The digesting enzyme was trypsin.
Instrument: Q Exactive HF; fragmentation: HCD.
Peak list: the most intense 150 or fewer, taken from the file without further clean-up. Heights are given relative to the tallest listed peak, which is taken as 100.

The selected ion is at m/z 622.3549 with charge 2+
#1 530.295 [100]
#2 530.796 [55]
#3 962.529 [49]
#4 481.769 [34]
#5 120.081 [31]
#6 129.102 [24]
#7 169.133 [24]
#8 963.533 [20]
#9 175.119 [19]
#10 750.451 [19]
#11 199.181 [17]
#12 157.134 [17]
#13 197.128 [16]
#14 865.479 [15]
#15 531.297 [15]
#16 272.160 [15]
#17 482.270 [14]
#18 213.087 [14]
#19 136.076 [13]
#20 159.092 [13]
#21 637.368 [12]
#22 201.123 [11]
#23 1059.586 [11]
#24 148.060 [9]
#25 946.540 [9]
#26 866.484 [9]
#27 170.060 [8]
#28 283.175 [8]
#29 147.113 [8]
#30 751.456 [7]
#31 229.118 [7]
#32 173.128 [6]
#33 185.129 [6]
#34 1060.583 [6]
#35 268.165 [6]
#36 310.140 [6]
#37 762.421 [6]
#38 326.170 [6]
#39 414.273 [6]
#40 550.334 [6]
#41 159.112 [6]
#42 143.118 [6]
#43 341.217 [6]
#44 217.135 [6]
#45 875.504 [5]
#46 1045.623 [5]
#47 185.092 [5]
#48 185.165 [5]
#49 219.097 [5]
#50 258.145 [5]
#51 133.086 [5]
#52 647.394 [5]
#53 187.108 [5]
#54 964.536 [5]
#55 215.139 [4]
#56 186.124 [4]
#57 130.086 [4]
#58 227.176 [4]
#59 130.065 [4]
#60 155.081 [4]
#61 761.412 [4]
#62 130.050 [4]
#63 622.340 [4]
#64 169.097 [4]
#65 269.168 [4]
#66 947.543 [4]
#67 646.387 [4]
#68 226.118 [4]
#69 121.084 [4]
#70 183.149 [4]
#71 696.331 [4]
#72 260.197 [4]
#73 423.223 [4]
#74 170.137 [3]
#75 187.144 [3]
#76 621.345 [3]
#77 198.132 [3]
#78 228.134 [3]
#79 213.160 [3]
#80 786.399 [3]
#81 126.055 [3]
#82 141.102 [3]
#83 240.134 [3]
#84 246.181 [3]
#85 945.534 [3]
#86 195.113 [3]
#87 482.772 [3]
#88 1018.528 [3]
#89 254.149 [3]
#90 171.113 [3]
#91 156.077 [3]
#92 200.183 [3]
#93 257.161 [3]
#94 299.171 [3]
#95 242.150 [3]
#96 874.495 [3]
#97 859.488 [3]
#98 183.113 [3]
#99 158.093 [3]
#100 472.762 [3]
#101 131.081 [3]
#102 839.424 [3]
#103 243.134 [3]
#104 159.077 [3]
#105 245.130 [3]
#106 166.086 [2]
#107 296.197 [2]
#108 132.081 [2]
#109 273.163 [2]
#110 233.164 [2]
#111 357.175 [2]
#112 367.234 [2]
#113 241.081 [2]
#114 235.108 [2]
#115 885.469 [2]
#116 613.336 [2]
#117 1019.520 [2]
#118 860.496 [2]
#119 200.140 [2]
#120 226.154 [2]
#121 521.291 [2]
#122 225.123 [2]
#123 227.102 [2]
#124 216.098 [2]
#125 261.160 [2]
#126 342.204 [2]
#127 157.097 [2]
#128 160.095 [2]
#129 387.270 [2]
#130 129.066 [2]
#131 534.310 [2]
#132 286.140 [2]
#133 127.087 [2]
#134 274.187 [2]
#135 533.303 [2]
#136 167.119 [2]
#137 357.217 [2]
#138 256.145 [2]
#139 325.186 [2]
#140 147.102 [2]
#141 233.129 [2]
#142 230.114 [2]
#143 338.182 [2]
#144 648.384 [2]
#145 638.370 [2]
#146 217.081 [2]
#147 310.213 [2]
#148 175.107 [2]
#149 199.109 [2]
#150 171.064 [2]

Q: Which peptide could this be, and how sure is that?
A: ALPPDLSYIVR (prob. 99%)

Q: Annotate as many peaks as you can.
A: 530.295 -> y9(2+) | 530.796 -> y9(2+) M+1 | 962.529 -> y8 | 481.769 -> y8(2+) | 963.533 -> y8 M+1 | 175.119 -> y1 | 750.451 -> y6 | 157.134 -> a2 | 865.479 -> y7 | 531.297 -> y9(2+) M+2 | 482.270 -> y8(2+) M+1 | 136.076 -> imm. Y | 637.368 -> y5 | 1059.586 -> y9 | 866.484 -> y7 M+1 | 751.456 -> y6 M+1 | 185.129 -> b2 | 1060.583 -> y9 M+1 | 310.140 -> int. PPD | 326.170 -> int. PDL | 550.334 -> y4 | 964.536 -> y8 M+2 | 423.223 -> int. LPPD | 482.772 -> y8(2+) M+2 | 257.161 -> y2-NH3 | 158.093 -> y1-NH3 | 472.762 -> y8-H2O(2+) | 839.424 -> b8-H2O | 521.291 -> y9-H2O(2+) | 387.270 -> y3 | 274.187 -> y2 | 533.303 -> y4-NH3 | 167.119 -> b2-H2O | 638.370 -> y5 M+1

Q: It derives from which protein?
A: Cytochrome c1, heme protein, mitochondrial (Cyc1, Q9D0M3), residues 192 to 202.

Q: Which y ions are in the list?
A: y1, y2, y3, y4, y5, y6, y7, y8 and y9.

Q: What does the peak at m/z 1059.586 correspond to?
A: m/z: 1059.586 | Ion: y9 | Description: the last 9 residues (PPDLSYIVR), charge 1+